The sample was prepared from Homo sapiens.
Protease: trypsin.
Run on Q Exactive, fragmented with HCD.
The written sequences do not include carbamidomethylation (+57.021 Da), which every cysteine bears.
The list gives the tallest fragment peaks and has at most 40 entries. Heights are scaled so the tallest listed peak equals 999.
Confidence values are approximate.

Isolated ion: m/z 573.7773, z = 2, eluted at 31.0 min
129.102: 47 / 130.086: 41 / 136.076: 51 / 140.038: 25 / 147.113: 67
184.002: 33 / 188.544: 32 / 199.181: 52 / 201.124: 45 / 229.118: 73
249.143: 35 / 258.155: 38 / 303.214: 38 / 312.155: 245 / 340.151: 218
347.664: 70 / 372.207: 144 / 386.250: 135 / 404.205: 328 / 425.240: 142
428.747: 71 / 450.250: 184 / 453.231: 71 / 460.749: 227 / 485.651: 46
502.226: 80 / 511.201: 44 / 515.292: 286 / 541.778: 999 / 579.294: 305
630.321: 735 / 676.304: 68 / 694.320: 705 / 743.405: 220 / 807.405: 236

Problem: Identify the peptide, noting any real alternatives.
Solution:
1. (pyro)-QDILDEM(ox)RK (near certain)

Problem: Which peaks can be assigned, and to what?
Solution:
147.113: y1
303.214: y2
450.250: y3
579.294: y4
694.320: y5
347.664: y5^2
807.405: y6
404.205: y6^2
460.749: y7^2
340.151: b3
453.231: b4
129.102: y1-18
130.086: y1-17
386.250: y3-64
515.292: y4-64
630.321: y5-64
676.304: y5-18
743.405: y6-64
372.207: y6-64^2
428.747: y7-64^2
312.155: a3
425.240: a4
541.778: precursor-64^2
201.124: int. DI-28
229.118: int. DI

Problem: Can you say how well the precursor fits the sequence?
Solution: The error is +1.2 ppm relative to the theoretical m/z of 573.7766.

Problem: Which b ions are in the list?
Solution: b3 and b4.

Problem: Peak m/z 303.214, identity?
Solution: The peak at m/z 303.214 is the ion y2, which here means the last 2 residues (RK), charge 1+.

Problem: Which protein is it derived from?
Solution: Protein enabled homolog (ENAH, Q8N8S7), residues 560 to 568.